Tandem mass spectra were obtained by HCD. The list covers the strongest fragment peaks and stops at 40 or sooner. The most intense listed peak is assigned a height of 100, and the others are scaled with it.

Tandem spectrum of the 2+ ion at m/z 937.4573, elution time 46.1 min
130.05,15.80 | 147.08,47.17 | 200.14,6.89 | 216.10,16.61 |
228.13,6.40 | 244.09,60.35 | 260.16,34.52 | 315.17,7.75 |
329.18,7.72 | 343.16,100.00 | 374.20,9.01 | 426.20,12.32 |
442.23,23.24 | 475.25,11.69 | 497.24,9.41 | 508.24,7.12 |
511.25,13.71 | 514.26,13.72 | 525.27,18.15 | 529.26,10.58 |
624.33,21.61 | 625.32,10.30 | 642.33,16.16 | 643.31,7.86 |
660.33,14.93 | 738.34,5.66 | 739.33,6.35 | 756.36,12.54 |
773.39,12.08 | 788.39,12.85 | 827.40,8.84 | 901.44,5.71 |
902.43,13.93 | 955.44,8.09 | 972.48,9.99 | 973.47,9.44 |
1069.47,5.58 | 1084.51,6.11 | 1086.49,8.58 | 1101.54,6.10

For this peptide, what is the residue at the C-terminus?
Residue: glutamine (Q).

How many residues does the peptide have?
Peptide length = 19 residues.

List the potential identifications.
NEVVSLMQANGAGGATNLQ
Confidence: secure

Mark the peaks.
343.16: b3
244.09: b2
147.08: y1
260.16: y2
442.23: b4
624.33: b6-H2O
216.10: a2
642.33: y7-H2O
130.05: y1-NH3
660.33: y7
902.43: y10
511.25: b5-H2O
788.39: y9
756.36: b7-NH3
773.39: b7
475.25: y4
529.26: b5
625.32: b6-NH3
972.48: b9
973.47: y11
374.20: y3
955.44: b9-NH3
643.31: y7-NH3
315.17: a3
329.18: internal TNL
200.14: internal NL-CO
228.13: internal NL
1084.51: y12-NH3
1101.54: y12
901.44: b8

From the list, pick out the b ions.
b2, b3, b4, b5, b7, b8 and b9.